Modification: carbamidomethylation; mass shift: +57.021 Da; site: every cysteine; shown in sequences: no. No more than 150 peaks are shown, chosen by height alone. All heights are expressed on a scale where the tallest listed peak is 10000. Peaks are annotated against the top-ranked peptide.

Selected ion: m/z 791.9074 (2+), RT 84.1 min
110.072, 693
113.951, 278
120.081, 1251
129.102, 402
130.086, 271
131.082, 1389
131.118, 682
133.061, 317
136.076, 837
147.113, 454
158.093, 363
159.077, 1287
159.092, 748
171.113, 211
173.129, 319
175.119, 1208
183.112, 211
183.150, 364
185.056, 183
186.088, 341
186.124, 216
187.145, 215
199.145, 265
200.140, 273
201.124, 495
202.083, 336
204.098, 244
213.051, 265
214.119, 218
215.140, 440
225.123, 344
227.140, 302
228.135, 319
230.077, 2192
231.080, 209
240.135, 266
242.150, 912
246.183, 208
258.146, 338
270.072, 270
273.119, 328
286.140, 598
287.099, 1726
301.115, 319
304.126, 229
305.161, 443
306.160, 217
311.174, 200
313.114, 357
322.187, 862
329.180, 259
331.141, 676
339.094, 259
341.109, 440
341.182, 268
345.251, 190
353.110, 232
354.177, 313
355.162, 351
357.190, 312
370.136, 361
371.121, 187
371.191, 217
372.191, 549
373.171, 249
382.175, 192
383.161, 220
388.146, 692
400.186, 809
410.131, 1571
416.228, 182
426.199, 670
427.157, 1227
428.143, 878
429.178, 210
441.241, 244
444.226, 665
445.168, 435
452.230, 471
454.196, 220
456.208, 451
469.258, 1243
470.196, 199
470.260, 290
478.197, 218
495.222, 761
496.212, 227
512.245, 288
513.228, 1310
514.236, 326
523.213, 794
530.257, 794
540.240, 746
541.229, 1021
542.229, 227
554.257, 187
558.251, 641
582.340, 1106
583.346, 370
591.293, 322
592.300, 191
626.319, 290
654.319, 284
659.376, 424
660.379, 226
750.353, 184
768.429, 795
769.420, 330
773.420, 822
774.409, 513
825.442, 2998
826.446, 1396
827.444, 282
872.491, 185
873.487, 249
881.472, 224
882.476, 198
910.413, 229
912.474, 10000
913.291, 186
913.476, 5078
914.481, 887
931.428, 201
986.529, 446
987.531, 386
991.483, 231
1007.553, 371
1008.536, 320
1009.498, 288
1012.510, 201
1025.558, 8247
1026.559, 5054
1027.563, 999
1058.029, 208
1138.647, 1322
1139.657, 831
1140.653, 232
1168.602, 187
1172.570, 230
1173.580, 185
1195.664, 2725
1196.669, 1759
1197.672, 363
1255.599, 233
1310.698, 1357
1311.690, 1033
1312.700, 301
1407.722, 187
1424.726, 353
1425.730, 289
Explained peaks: 175.119 -> y1 +R, 322.187 -> y2 +F, 469.258 -> y3 +F, 582.340 -> y4 +L, 768.429 -> y5 +W, 825.442 -> y6 +G, 912.474 -> y7 +S, 1025.558 -> y8 +I, 1138.647 -> y9 +L, 1195.664 -> y10 +G, 1310.698 -> y11 +D, 1424.726 -> y12 +N, 159.077 -> b2 +SA, 273.119 -> b3 +N, 388.146 -> b4 +D, 445.168 -> b5 +G, 558.251 -> b6 +L, 158.093 -> y1-NH3, 305.161 -> y2-NH3, 452.230 -> y3-NH3, 1007.553 -> y8-H2O, 1008.536 -> y8-NH3, 1407.722 -> y12-NH3, 370.136 -> b4-H2O, 371.121 -> b4-NH3, 427.157 -> b5-H2O, 428.143 -> b5-NH3, 540.240 -> b6-H2O, 541.229 -> b6-NH3, 131.082 -> a2, 530.257 -> a6, 171.113 -> internal GL, 173.129 -> internal IS-CO, 183.112 -> internal IS-H2O, 186.088 -> internal AN, 201.124 -> internal IS, 202.083 -> internal ND-CO, 230.077 -> internal ND, 240.135 -> internal ISG-H2O, 258.146 -> internal ISG, 286.140 -> internal DGL, 287.099 -> internal NDG, 301.115 -> internal AND, 331.141 -> internal SGW, 357.190 -> internal GWL, 400.186 -> internal NDGL, 444.226 -> internal ISGW, 120.081 -> immonium F, 159.092 -> immonium W, 231.080 -> internal ND isotope, 470.260 -> y3 isotope, 542.229 -> b6-NH3 isotope, 583.346 -> y4 isotope, 826.446 -> y6 isotope, 827.444 -> y6 2nd isotope, 913.476 -> y7 isotope, 914.481 -> y7 2nd isotope, 1026.559 -> y8 isotope, 1027.563 -> y8 2nd isotope, 1139.657 -> y9 isotope, 1140.653 -> y9 2nd isotope, 1196.669 -> y10 isotope, 1197.672 -> y10 2nd isotope, 1311.690 -> y11 isotope, 1312.700 -> y11 2nd isotope, 1425.730 -> y12 isotope
Rank 1: SANDGLISGWLFFR
Conf.: very strong, 99%
Also possible: none close
Mods: none | Formula: C74H107N19O20 | Error: +4.0 ppm | Explained intensity: 72% | Bond coverage: 12 of 13 | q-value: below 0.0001

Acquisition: The digestion used trypsin. Peptide fragmentation: HCD.